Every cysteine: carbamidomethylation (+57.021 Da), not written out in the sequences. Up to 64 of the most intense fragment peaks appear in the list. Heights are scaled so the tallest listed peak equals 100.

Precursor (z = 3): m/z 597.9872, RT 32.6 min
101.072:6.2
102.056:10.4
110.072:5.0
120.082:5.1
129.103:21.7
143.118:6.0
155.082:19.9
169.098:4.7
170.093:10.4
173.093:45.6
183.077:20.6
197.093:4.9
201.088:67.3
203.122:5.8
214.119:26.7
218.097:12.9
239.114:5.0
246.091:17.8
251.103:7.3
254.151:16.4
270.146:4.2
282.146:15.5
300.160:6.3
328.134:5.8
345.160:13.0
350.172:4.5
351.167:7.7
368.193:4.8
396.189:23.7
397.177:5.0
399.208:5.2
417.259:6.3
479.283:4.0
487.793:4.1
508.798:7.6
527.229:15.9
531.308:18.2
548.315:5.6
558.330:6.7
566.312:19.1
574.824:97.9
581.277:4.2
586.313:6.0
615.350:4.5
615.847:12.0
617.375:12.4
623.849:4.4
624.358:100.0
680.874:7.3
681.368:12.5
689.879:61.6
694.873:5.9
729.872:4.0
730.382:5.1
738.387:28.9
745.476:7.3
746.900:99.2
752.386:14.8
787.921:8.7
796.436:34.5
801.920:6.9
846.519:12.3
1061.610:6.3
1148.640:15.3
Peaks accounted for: 417.259 (y3); 617.375 (y5); 745.476 (y6); 846.519 (y7); 487.793 (y8^2); 1061.610 (y9); 531.308 (y9^2); 1148.640 (y10); 574.824 (y10^2); 624.358 (y11^2); 689.879 (y12^2); 746.900 (y13^2); 796.436 (y14^2); 201.088 (b2); 479.283 (y8-NH3^2); 566.312 (y10-NH3^2); 615.350 (y11-H2O^2); 615.847 (y11-NH3^2); 680.874 (y12-H2O^2); 681.368 (y12-NH3^2); 738.387 (y13-NH3^2); 787.921 (y14-NH3^2); 183.077 (b2-H2O); 282.146 (b3-H2O); 396.189 (b4-H2O); 397.177 (b4-NH3); 527.229 (b5-H2O); 102.056 (a1); 173.093 (a2); 214.119 (internal VN); 218.097 (internal NM-CO); 246.091 (internal NM); 345.160 (internal VNM); 101.072 (immonium Q)
Putative peptide: EAVNMVSSQTKTVRKN [confident]
Monoisotopic mass: 1790.9309 Da; Precursor error: +5.0 ppm; Bond coverage: 11 of 15; Source protein: Overexpressed in colon carcinoma 1 protein (OCC1, Q8TAD7); Location: 48-63; Residues whose order the peaks leave open: E1-A2, T12-V13, R14-N16

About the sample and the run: Sample source (organism): Homo sapiens. Recorded for this sample: material: cells; extract: HLA class I bound peptides (immunoprecipitation); method: Q Exactive. Fragmented by HCD.